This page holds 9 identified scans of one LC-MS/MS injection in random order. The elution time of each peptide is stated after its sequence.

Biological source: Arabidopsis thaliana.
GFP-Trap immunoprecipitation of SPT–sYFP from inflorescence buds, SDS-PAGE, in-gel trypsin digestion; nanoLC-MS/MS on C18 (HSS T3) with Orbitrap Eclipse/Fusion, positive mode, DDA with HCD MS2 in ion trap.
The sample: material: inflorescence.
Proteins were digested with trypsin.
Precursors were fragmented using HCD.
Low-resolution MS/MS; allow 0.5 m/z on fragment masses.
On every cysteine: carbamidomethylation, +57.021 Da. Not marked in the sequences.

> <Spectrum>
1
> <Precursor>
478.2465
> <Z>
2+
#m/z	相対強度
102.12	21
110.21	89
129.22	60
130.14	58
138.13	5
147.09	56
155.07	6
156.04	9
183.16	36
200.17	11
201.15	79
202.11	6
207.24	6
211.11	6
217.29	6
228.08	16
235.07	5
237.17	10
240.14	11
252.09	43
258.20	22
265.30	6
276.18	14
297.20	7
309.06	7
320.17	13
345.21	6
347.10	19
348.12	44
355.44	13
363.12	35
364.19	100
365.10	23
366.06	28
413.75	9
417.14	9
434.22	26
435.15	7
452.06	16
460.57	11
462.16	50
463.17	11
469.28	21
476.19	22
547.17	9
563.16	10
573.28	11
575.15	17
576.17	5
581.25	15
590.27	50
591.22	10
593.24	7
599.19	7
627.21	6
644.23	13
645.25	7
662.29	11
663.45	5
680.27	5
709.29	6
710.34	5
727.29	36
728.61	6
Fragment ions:
ion	m/z
y(1)	147.09
y(2)	276.18
y(3)	363.12
y(4)	476.19
y(5)	590.27
y(6)	727.29
y(6)²⁺	364.19
y(7)²⁺	413.75
b(3)	366.06
b(5)	593.24
b(6)	680.27
y(3)-H2O	345.21
y(6)-H2O	709.29
b(2)-H2O	211.11
b(3)-H2O	348.12
b(4)-H2O	462.16
b(5)-H2O	575.15
b(6)-H2O	662.29
a(1)	102.12
a(2)	201.15
precursor-H2O²⁺	469.28
imm H	110.21
y(5) isotope	591.22
b(6)-H2O isotope	663.45
Sequences that fit:
1. EVHNLSEK [confident, 99%]
RT (min): 28.7

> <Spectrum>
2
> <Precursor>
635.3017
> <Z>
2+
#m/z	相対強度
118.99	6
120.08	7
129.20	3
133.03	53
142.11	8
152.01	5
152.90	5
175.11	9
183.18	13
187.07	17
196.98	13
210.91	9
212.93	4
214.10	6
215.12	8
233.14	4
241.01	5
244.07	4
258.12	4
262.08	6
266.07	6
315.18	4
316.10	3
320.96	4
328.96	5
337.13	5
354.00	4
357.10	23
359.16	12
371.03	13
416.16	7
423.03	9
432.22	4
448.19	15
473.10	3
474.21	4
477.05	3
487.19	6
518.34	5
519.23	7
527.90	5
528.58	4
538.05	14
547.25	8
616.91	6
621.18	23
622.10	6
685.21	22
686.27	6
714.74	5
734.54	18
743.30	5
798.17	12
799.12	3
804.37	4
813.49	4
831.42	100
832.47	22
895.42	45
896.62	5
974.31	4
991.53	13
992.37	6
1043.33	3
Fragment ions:
ion	m/z
y(1)	175.11
y(3)	423.03
y(4)	538.05
y(5)	685.21
y(6)	798.17
y(7)	895.42
y(7)²⁺	448.19
b(2)	215.12
b(2)-H2O	196.98
b(3)-H2O	357.10
a(2)	187.07
imm F	120.08
y(5) isotope	686.27
y(6) isotope	799.12
Sequences that fit:
1. LTCPLFDTM[Oxidation]R [confident, 99%]
RT (min): 56.9

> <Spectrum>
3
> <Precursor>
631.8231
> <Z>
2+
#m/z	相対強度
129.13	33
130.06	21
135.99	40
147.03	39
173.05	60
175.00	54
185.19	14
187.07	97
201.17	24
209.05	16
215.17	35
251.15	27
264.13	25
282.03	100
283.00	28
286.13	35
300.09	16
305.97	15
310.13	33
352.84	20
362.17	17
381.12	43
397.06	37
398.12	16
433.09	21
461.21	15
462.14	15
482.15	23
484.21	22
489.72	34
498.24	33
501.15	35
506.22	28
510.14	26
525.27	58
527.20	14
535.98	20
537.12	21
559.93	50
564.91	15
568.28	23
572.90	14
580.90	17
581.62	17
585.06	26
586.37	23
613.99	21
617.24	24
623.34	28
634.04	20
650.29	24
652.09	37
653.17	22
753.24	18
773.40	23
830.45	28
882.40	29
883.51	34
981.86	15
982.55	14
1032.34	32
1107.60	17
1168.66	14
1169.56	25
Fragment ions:
ion	m/z
y(1)	147.03
y(2)	310.13
y(3)	397.06
y(4)	498.24
y(7)	753.24
y(8)	882.40
y(10)²⁺	559.93
b(3)	282.03
b(4)	381.12
b(5)	510.14
b(7)	652.09
y(1)-H2O	129.13
b(3)-H2O	264.13
a(5)	482.15
imm Y	135.99
Sequences that fit:
1. SGHVEAAITSYK [confident, 99%]
RT (min): 39.9

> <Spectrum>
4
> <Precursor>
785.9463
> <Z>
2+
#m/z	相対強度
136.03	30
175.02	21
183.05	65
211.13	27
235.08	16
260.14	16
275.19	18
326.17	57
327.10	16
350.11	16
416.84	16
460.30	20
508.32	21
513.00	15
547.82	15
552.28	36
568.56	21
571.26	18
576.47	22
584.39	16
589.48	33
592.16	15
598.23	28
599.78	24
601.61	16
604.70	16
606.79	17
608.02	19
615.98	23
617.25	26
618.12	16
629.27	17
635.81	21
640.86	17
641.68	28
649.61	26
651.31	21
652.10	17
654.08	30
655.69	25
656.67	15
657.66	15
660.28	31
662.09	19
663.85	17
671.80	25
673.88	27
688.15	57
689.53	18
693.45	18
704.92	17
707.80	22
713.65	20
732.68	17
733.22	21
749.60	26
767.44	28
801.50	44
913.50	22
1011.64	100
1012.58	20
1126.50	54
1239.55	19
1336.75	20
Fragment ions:
ion	m/z
y(1)	175.02
y(5)	617.25
y(6)	688.15
y(7)	801.50
y(9)	1011.64
y(10)	1126.50
y(11)	1239.55
y(12)	1336.75
b(2)	235.08
a(6)	629.27
imm Y	136.03
y(9) isotope	1012.58
Sequences that fit:
1. AYPIDPILALEISR [confident, 99%]
RT (min): 83.7

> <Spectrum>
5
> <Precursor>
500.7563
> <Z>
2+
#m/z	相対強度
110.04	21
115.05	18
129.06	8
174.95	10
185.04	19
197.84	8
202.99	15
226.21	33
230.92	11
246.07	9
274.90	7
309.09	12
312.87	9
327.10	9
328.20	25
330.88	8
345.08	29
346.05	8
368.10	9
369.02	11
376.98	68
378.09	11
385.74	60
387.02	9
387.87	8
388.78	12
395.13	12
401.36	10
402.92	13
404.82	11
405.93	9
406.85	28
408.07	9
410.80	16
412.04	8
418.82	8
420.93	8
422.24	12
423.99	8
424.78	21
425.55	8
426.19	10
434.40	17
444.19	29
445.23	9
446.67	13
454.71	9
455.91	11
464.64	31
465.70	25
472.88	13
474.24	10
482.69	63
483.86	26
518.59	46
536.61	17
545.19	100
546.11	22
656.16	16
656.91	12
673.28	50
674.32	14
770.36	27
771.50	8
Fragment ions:
ion	m/z
y(1)	174.95
y(2)	246.07
y(3)	345.08
y(4)	444.19
y(5)	545.19
y(6)	673.28
y(7)	770.36
y(7)²⁺	385.74
b(2)	230.92
b(6)	656.16
y(3)-H2O	327.10
a(2)	202.99
y(4) isotope	445.23
y(5) isotope	546.11
y(6) isotope	674.32
y(7) isotope	771.50
Sequences that fit:
1. DDPQTVVAR [confident, 99%]
RT (min): 33.1

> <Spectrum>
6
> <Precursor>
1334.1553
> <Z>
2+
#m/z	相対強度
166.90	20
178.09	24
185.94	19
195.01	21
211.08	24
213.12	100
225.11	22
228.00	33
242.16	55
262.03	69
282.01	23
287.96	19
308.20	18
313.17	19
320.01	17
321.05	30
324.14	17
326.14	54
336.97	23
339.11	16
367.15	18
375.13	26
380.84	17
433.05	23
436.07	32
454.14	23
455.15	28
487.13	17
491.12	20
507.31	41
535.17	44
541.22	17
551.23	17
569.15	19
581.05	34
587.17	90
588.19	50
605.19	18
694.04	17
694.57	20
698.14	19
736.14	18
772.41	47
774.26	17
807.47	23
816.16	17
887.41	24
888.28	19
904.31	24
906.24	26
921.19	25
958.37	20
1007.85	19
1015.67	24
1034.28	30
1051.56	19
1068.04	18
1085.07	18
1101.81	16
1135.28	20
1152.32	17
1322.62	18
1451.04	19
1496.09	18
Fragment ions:
ion	m/z
y(2)	262.03
y(3)	375.13
y(5)	587.17
y(7)	772.41
y(8)	887.41
b(2)	228.00
b(5)	535.17
b(7)	736.14
b(8)	807.47
b(9)	921.19
y(5)-H2O	569.15
y(6)-NH3	698.14
b(2)-NH3	211.08
b(3)-NH3	324.14
b(6)-NH3	605.19
b(9)-NH3	904.31
a(3)	313.17
y(9) or b(10)	1034.28
b(11) or y(21)²⁺	1135.28
Sequences that fit:
1. LNIGHSNANITGEQALFDGQPDLKD [confident, 99%]
RT (min): 62.4

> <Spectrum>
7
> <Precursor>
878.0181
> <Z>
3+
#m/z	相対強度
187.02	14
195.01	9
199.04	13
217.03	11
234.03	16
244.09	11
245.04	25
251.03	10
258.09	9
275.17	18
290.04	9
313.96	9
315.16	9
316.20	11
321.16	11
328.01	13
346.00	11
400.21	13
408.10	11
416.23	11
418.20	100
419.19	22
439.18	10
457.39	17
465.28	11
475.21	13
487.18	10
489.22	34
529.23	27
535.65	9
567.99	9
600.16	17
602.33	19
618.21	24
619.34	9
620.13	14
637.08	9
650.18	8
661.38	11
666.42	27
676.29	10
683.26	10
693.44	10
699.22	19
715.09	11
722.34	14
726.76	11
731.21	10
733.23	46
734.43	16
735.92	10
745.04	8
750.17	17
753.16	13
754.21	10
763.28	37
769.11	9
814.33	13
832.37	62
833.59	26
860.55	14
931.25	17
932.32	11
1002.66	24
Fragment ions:
ion	m/z
y(2)	234.03
y(3)	321.16
y(4)	418.20
y(5)	489.22
y(6)	618.21
y(7)	733.23
y(8)	832.37
y(17)²⁺	860.55
b(3)	346.00
b(6)	753.16
y(2)-NH3	217.03
y(8)-H2O	814.33
b(3)-H2O	328.01
b(5)-H2O	620.13
y(4) isotope	419.19
y(6) isotope	619.34
Sequences that fit:
1. ETDEYDCESEEGGEAVVDEAPSSK [confident, 99%]
RT (min): 44.6

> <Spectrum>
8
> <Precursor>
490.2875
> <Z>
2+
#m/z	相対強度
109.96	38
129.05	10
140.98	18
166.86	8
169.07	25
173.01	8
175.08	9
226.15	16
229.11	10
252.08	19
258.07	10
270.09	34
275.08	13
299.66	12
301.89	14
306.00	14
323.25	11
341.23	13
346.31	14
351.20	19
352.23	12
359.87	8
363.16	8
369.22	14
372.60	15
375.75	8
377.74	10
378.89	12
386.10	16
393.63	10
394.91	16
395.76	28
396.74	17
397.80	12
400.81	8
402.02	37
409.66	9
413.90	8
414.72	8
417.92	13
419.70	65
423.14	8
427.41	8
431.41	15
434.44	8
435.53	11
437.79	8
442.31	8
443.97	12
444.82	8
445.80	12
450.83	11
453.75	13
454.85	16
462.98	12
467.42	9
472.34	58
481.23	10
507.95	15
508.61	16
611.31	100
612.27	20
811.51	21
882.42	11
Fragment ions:
ion	m/z
y(1)	175.08
y(3)	386.10
y(5)	611.31
y(7)	811.51
y(8)	882.42
b(2)	169.07
b(3)	270.09
b(4)	369.22
b(3)-H2O	252.08
b(4)-H2O	351.20
a(2)	140.98
precursor-H2O²⁺	481.23
y(5) isotope	612.27
Sequences that fit:
1. PATVPKPNR [confident, 99%]
RT (min): 28.0

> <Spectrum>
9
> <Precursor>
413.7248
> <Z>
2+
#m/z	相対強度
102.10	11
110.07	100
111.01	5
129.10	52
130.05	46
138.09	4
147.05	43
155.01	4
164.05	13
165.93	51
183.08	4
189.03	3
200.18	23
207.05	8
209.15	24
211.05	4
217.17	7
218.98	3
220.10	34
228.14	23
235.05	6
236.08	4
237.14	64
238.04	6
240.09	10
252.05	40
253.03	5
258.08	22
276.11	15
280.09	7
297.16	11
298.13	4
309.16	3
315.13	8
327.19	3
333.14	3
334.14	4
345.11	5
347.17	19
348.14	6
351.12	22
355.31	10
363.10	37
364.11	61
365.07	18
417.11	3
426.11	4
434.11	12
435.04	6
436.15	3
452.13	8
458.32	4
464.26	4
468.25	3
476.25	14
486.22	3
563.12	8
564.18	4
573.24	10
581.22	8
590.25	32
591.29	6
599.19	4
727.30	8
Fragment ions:
ion	m/z
y(1)	147.05
y(2)	276.11
y(3)	363.10
y(4)	476.25
y(5)	590.25
y(6)	727.30
y(6)²⁺	364.11
b(2)	237.14
b(3)	351.12
b(4)	464.26
y(1)-H2O	129.10
y(2)-H2O	258.08
y(3)-H2O	345.11
y(5)-NH3	573.24
y(6)-H2O²⁺	355.31
b(2)-H2O	218.98
b(3)-H2O	333.14
b(3)-NH3	334.14
a(2)	209.15
imm H	110.07
y(5) isotope	591.29
Sequences that fit:
1. VHNLSEK [confident, 99%]
RT (min): 29.1